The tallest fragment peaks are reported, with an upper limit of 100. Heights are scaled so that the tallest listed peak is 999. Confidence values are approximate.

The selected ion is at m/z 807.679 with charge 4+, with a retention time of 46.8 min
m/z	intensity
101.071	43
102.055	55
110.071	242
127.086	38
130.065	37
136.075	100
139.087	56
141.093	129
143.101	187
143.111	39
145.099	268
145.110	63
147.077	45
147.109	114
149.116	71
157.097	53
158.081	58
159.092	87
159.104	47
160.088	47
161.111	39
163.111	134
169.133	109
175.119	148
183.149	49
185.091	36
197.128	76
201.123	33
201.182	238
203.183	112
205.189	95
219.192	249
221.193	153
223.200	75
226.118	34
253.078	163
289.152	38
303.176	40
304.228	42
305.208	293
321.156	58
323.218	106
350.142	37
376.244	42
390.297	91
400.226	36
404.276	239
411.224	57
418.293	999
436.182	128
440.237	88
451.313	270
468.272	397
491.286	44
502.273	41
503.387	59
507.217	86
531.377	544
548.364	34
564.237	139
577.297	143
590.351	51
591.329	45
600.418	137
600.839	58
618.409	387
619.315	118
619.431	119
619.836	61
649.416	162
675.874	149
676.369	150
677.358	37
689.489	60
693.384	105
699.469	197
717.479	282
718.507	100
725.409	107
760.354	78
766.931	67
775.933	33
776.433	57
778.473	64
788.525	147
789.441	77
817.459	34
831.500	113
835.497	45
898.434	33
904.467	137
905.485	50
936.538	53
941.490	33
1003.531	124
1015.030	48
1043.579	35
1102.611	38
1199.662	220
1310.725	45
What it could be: {"[+304.2054]-VWQIPDHGLVTTM[+15.9949]TEPVVDLVHHQR": "secure, 99%"}
Chemical formula: C137[13C]7H227N40[15N]O41S
Matched intensity: 25%
Backbone bonds with an ion: 17 of 24
Species: Penaeus vannamei
Residues the ladder does not order: Q3-I4, P5-D6, H7-L9, T12-E15
Identified fragments:
ion	m/z
immonium Q	101.07
immonium E	102.06
immonium H	110.07
immonium W	159.09
y1	175.12
y4^2+	289.15
y2	303.18
int(PDH)	350.14
b1	404.28
int(PVVD)	411.22
y3	440.24
y8^2+	502.27
y4	577.30
b2	590.35
y10-H2O^2+	591.33
int(PDHGLV)	619.32
b9^2+	675.87
y5	676.37
b10^2+	725.41
b11-H2O^2+	766.93
b11^2+	775.93
b11^2+ iso1	776.43
y6	789.44
b12-H2O^2+	817.46
b4	831.50
y7	904.47
b14-H2O^2+	941.49
y8	1003.53
b15^2+	1015.03
b6	1043.58
y9	1102.61
y10	1199.66

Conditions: The biological source of the sample is Penaeus vannamei. Recorded for this sample: material: hepatopancreas; treatment: white spot syndrome virus infection; time: 12 h post infection. The peptides come from proteins digested with trypsin. Analysis was carried out on Q Exactive HF.